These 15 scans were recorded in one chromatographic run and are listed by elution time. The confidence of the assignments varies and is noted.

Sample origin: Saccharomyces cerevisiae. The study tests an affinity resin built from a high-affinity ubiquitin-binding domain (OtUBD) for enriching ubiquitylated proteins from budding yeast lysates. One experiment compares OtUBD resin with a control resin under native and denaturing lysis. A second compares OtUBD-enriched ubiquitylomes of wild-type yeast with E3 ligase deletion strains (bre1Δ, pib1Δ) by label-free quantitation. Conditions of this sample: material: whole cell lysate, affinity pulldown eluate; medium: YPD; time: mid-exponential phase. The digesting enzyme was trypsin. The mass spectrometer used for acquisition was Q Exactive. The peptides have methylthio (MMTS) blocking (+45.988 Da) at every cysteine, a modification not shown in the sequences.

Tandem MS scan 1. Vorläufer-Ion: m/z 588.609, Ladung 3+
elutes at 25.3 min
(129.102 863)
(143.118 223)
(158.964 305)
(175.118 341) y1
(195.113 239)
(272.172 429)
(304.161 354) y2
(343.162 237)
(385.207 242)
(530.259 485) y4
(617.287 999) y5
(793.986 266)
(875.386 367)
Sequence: KVM(ox)EQKEEESPEER [probable]
Mods: oxidation on M3
Monoisotopic mass: 1762.8043 Da
Measured neutral mass: 1762.805 Da
Order not shown by the fragments: K1-E9, P11-E12

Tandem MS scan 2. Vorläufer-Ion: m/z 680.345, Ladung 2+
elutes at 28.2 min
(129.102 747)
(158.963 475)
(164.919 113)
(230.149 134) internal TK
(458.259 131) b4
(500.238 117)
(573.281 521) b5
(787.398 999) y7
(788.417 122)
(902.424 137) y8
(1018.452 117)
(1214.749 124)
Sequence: LTKDDPSQQATR [uncertain]
Measured neutral mass: 1358.675 Da

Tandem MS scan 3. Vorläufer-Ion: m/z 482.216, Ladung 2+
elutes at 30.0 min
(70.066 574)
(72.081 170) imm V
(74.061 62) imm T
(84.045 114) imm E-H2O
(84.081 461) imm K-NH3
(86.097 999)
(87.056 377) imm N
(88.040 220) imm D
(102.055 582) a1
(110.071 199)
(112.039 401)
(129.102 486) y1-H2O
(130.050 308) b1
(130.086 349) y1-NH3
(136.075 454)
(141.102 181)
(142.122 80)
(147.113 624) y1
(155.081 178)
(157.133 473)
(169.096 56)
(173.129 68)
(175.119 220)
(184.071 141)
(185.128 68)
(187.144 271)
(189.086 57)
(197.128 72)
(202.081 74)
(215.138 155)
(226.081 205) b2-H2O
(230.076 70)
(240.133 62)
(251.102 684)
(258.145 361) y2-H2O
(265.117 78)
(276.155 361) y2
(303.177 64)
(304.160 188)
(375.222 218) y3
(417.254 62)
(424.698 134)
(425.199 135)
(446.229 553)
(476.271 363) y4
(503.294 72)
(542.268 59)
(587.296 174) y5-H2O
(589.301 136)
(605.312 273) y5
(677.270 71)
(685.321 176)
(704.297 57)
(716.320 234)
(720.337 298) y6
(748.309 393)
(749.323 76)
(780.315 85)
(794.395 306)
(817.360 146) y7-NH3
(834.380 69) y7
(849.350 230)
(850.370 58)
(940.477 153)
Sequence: (ac)-SNDETVEK [secure]
Mods: acetylation on the N-terminus
Monoisotopic mass: 962.4193 Da
Measured neutral mass: 962.417 Da
Order not shown by the fragments: none

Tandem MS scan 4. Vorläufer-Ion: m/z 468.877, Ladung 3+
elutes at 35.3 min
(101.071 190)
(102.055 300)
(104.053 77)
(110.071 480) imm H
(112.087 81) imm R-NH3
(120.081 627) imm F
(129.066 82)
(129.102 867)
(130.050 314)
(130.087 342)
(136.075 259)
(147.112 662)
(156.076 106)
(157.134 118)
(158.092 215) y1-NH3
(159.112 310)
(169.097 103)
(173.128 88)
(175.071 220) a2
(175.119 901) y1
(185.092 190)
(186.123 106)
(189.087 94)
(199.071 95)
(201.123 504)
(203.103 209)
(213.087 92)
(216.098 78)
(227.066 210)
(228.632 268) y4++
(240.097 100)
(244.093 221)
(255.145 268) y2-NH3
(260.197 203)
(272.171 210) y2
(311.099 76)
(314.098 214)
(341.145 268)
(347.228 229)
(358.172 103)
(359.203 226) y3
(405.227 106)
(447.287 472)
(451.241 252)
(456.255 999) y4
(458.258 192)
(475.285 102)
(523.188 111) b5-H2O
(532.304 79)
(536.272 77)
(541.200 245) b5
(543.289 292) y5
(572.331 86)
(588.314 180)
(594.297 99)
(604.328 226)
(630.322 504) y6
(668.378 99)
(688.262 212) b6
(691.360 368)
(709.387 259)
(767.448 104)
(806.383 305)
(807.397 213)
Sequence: SDHSNFSSSPSPR [secure]
Mods: none
Monoisotopic mass: 1403.6066 Da
Measured neutral mass: 1403.609 Da
Order not shown by the fragments: S1-N5

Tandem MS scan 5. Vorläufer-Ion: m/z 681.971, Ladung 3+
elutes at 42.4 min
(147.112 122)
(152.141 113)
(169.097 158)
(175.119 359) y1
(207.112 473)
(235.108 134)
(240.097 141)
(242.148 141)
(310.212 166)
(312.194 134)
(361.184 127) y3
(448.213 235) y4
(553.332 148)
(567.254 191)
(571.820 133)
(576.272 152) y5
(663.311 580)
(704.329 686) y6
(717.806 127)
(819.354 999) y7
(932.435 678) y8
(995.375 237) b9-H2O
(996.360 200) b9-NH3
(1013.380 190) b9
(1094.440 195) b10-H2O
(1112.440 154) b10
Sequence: TTDNHQNDSVLDQQSGER [probable]
Mods: none
Monoisotopic mass: 2042.8890 Da
Measured neutral mass: 2042.891 Da
Order not shown by the fragments: T1-S9, G16-E17

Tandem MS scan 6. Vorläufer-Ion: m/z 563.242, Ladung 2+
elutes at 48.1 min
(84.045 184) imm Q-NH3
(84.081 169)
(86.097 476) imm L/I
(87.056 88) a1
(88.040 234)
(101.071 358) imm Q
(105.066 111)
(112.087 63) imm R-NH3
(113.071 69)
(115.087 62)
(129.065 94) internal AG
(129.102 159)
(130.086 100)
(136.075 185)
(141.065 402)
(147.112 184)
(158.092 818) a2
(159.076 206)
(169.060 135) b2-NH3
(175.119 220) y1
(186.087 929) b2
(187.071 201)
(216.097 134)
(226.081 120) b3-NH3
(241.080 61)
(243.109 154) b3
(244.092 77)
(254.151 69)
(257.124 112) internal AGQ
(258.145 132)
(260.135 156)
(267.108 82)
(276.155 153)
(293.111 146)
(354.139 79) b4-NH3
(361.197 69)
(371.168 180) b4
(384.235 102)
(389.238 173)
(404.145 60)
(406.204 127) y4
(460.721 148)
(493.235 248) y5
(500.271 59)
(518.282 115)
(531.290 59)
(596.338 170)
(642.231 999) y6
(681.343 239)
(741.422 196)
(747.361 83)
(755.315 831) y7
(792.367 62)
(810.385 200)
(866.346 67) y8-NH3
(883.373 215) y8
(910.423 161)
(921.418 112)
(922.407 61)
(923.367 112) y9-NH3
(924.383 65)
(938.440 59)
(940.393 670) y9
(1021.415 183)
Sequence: NAGQICSSGSR [secure]
Mods: only the fixed ones
Monoisotopic mass: 1124.4703 Da
Measured neutral mass: 1124.469 Da
Order not shown by the fragments: N1-A2, S8-S10
Further peaks fit a co-eluting peptide: ADQEYEIEK (2+, m/z 562.76): y1 147.112, b2 187.071, y2 276.155, y3 389.238, y4 518.282, y5 681.343, y6 810.385, y7 938.440

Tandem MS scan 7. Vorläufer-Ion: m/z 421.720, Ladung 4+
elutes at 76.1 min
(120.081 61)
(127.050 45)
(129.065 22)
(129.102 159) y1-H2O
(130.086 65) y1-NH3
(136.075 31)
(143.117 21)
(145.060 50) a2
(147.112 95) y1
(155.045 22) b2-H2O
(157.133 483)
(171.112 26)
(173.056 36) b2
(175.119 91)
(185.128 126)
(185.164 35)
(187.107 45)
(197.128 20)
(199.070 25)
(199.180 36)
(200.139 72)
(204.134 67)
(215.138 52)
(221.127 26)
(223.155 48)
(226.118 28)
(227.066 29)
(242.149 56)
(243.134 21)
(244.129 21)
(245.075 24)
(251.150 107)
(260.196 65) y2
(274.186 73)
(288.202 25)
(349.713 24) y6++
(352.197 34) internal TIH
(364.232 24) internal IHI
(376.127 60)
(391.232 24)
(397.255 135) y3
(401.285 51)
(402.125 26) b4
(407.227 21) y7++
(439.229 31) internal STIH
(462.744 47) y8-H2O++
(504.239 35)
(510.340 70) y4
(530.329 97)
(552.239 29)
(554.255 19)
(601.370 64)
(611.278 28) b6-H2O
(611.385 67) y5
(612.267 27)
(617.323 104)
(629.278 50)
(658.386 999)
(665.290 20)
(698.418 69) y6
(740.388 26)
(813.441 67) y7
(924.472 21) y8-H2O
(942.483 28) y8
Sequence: DGNDKVLEDSTIHIK [secure]
Mods: none
Monoisotopic mass: 1682.8475 Da
Measured neutral mass: 1682.851 Da
Order not shown by the fragments: D1-G2, N3-D4, K5-L7

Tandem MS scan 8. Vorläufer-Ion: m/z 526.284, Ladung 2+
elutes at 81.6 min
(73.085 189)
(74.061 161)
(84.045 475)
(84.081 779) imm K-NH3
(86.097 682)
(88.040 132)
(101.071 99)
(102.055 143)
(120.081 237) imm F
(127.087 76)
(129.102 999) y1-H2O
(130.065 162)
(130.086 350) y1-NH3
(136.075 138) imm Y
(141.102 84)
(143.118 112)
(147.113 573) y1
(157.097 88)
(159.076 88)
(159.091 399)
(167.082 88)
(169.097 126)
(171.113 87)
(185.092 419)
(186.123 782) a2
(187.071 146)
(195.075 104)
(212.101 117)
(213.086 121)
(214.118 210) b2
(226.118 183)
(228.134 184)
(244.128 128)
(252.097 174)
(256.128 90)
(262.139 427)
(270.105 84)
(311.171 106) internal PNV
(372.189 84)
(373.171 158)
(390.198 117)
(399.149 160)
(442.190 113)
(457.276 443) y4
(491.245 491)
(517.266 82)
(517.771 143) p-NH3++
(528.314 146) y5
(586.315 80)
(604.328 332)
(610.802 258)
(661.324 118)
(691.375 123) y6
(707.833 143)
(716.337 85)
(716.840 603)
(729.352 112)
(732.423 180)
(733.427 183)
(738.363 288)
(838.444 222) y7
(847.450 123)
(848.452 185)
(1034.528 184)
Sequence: NVFYAPNVK [secure]
Mods: none
Monoisotopic mass: 1050.5498 Da
Measured neutral mass: 1050.553 Da
Order not shown by the fragments: N1-V2, P6-V8

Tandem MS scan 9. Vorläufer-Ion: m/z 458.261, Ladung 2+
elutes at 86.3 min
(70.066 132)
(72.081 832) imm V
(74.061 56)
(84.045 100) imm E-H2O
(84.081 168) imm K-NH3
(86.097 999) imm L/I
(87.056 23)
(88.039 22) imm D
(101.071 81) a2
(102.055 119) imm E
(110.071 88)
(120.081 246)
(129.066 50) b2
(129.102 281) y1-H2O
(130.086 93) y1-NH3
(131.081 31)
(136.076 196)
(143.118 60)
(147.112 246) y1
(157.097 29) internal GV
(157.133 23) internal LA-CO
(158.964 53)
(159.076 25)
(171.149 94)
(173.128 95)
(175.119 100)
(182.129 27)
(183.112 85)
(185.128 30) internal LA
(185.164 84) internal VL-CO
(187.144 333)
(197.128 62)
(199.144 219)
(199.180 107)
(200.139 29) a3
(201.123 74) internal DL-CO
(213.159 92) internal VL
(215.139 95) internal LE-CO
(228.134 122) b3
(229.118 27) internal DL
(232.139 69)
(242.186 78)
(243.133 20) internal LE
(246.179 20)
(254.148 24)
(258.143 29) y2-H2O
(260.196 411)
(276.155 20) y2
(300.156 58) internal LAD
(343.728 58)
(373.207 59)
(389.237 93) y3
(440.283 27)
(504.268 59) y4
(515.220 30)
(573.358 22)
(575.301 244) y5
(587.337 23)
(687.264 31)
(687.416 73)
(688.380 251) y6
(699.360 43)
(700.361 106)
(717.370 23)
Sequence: AGVLADLEK [secure]
Mods: none
Monoisotopic mass: 914.5073 Da
Measured neutral mass: 914.507 Da
Order not shown by the fragments: A1-G2

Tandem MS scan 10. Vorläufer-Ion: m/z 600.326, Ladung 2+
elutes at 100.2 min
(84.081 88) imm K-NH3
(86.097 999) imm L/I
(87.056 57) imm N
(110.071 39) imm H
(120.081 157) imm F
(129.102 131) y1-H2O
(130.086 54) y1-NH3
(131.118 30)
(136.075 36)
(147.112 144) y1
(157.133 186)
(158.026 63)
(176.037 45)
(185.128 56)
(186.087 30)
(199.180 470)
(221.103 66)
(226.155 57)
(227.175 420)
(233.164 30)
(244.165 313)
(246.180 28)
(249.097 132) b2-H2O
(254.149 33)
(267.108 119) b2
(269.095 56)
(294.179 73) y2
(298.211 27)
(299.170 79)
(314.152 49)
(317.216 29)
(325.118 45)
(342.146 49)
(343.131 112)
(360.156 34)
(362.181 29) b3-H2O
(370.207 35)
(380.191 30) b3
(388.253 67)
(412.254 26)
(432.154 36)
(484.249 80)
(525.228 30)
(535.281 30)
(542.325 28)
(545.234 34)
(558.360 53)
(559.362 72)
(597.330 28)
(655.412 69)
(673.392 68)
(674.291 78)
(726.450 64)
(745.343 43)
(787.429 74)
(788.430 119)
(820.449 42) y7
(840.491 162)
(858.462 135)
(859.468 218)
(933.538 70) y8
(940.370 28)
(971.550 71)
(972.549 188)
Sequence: EHLENLGIFK [probable]
Mods: none
Monoisotopic mass: 1198.6346 Da
Measured neutral mass: 1198.637 Da
Order not shown by the fragments: E1-H2, E4-I8

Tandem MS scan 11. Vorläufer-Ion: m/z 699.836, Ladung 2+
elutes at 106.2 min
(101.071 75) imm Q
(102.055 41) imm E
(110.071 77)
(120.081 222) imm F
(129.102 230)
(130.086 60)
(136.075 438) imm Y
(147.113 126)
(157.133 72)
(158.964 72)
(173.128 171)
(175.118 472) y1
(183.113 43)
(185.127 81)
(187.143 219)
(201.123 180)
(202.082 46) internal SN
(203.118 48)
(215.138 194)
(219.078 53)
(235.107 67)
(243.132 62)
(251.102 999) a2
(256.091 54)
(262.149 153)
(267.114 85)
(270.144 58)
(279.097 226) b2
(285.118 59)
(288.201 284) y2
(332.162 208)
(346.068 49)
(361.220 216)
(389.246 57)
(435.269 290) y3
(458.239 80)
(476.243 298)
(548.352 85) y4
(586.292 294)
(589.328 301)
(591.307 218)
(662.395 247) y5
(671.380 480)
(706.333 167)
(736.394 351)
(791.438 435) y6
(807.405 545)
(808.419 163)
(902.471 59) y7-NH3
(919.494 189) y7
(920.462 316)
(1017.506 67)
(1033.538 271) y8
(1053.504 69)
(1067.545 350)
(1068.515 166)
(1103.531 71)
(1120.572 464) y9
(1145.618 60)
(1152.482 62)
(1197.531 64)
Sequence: DYSNQENLFLR [secure]
Mods: none
Monoisotopic mass: 1397.6575 Da
Measured neutral mass: 1397.657 Da
Order not shown by the fragments: D1-Y2

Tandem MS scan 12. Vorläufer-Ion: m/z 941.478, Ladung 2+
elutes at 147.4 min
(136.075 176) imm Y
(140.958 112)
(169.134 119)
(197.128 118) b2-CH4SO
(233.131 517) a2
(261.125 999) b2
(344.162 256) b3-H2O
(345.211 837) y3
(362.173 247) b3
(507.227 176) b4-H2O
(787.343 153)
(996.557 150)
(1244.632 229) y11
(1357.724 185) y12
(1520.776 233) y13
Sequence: M(ox)LTYISDDLLNEIPTK [probable]
Mods: oxidation on M1
Monoisotopic mass: 1880.9441 Da
Measured neutral mass: 1880.941 Da
Order not shown by the fragments: M1-L2, S6-I13, P14-K16

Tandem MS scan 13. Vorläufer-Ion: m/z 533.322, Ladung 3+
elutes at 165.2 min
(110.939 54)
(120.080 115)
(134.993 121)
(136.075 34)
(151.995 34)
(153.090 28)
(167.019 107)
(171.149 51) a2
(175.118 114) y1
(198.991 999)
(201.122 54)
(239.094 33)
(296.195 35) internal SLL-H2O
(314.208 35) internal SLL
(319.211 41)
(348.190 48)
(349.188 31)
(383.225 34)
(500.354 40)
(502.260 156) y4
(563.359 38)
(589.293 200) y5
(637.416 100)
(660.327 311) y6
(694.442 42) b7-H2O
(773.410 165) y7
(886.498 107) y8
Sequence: VVSLLSILIASPTER [probable]
Mods: none
Monoisotopic mass: 1596.9451 Da
Measured neutral mass: 1596.944 Da
Order not shown by the fragments: V1-I7, P12-E14

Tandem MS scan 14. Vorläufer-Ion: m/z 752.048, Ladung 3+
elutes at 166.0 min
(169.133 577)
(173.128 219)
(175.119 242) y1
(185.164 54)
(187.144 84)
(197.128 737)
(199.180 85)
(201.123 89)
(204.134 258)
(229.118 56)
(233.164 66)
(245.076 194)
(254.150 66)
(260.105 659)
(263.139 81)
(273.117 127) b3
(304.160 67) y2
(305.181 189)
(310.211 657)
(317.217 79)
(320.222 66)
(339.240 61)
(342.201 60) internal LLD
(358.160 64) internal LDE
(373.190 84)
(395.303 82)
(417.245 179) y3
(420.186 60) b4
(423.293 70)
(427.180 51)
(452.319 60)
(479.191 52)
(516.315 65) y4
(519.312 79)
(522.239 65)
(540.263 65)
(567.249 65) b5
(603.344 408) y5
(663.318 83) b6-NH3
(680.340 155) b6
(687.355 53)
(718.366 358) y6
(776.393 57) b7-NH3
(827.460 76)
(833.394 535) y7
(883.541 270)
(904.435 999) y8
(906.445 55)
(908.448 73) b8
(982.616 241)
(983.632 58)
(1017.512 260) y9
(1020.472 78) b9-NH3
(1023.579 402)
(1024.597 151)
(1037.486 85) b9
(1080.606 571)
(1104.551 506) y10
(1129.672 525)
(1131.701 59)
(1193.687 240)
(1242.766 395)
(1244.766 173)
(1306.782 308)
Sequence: TGNFFLLDEISLADDSVLER [secure]
Mods: none
Monoisotopic mass: 2253.1165 Da
Measured neutral mass: 2253.122 Da
Order not shown by the fragments: T1-N3, L7-D8

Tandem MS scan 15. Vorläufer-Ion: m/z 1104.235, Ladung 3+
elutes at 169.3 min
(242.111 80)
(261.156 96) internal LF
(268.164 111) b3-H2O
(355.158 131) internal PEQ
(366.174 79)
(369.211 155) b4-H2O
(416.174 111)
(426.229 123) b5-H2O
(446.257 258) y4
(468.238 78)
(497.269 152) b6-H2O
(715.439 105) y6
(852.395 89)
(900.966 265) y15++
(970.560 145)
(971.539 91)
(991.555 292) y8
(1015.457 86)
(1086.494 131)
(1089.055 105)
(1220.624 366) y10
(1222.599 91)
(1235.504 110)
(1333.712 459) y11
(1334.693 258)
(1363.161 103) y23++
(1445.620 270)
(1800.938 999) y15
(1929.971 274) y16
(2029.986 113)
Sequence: LATTGAADFSSLFVEPEQILNDFELRPTTK [uncertain]
Measured neutral mass: 3309.683 Da